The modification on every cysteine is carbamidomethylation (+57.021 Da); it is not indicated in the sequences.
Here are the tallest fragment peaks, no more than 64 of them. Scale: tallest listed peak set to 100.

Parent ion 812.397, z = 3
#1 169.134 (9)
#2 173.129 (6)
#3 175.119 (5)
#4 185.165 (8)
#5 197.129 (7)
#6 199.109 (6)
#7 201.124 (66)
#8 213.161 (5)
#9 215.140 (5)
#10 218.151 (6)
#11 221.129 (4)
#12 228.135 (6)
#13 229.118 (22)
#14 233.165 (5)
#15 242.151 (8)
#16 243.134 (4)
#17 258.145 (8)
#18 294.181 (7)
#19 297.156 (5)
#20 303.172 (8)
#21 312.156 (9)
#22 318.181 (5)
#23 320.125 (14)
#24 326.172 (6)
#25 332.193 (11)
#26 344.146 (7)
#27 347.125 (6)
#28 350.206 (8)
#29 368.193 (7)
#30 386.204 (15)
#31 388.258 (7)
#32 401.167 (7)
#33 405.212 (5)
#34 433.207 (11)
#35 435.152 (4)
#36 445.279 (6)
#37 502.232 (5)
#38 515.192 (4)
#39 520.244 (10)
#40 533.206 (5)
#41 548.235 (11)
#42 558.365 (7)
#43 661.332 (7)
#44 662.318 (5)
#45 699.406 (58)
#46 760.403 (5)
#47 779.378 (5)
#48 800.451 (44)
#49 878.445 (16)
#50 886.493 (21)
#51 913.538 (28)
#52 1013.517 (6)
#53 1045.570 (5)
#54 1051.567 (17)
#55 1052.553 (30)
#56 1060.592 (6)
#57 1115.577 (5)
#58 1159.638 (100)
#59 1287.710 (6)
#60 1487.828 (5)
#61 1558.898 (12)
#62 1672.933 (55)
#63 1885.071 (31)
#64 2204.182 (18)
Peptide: GSDSWWTEPVETFLTPDVLQK (90%)
Modifications: none
Chemical formula: C112H163N25O36
Calculated mass: 2434.1693 Da
Share of listed intensity explained: 22%
Cleavages seen: 7 of 20
Protein match: isoleucine--tRNA ligase (iars2, F1QUQ0)
Location: 530-550
Organism: Danio rerio
Measured neutral mass: 2434.169 Da
Residues the ladder does not order: G1-S4, W6-T12, P16-V18, L19-K21
Peaks accounted for:
ion	m/z
y2-NH3	258.145
internal PDV	312.156
internal EPV	326.172
b4	347.125
y6(2+)	350.206
y3	388.258
b5-H2O	515.192
b5	533.206
y6	699.406
y7	800.451
y8	913.538
y9	1060.592

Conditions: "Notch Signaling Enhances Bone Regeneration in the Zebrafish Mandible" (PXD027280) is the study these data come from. Derived from Danio rerio. The study asks how Notch signaling affects bone regeneration after mandibular injury in zebrafish, using pharmacological Notch inhibition and conditional transgenic Notch stimulation. Proteomics of the regenerating mandible tissue was used to examine how Notch shapes the metabolic landscape of the callus. Experimental condition: material: regenerating mandible tissue. The enzyme used for digestion was trypsin. Acquired on Q Exactive HF. The software merged each recognised isotope cluster into one peak at charge 1.